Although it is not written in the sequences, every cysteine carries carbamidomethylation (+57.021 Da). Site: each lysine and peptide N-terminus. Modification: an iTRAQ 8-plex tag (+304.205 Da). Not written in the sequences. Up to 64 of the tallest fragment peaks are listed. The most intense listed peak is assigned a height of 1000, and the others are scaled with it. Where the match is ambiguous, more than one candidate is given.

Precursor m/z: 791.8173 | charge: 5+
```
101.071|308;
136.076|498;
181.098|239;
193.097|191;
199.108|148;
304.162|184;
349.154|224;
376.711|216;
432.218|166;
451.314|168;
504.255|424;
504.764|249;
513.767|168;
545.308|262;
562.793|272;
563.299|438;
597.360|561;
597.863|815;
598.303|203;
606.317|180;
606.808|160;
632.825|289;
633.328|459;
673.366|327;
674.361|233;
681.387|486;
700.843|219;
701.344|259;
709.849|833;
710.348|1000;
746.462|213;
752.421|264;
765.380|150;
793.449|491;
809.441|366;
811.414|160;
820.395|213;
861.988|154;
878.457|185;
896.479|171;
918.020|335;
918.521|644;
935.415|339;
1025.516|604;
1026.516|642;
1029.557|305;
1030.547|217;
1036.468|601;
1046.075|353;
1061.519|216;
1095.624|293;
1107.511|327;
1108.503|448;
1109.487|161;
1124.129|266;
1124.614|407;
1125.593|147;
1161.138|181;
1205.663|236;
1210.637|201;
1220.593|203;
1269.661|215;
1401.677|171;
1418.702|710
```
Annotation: Q immonium = 101.071 | Y immonium = 136.076 | y2 = 304.162 | y3 = 432.218 | y4 = 545.308 | y6 = 673.366 | b3 = 681.387 | y13-H2O++ = 700.843 | y13-NH3++ = 701.344 | y13++ = 709.849 | y13++ isotope = 710.348 | b4 = 752.421 | y14-NH3++ = 765.380 | b5 = 809.441 | y7 = 820.395 | b6-H2O = 878.457 | b6 = 896.479 | b15++ = 918.020 | b15++ isotope = 918.521 | y8 = 935.415 | b7 = 1025.516 | b7 isotope = 1026.516 | y9 = 1036.468 | y10 = 1107.511 | y11 = 1220.593 | y13-NH3 = 1401.677 | y13 = 1418.702
Possible sequences:
1. FTQAGSEVSALLGRIPSAVGYQPTLATDM[Oxidation]GALQER (90%)
Modified residues: oxidation on M29 | Elemental formula: C165[13C]7H280N47[15N]O56S | Calculated mass: 3954.0464 Da | Explained intensity: 50% | Backbone bonds with an ion: 16 of 34 | Taxon: Phaeodactylum tricornutum | Observed mass: 3954.050 Da | Stretches of unproven order: F1-Q3, V8-I15, P16-Q22, P23-T24, G30-A31, E34-R35

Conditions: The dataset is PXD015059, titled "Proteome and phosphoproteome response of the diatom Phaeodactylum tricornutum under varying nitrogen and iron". The specimen is from Phaeodactylum tricornutum. Recorded for this sample: material: cells. Proteins were proteolysed with trypsin. Note that the instrument was LTQ Orbitrap Velos.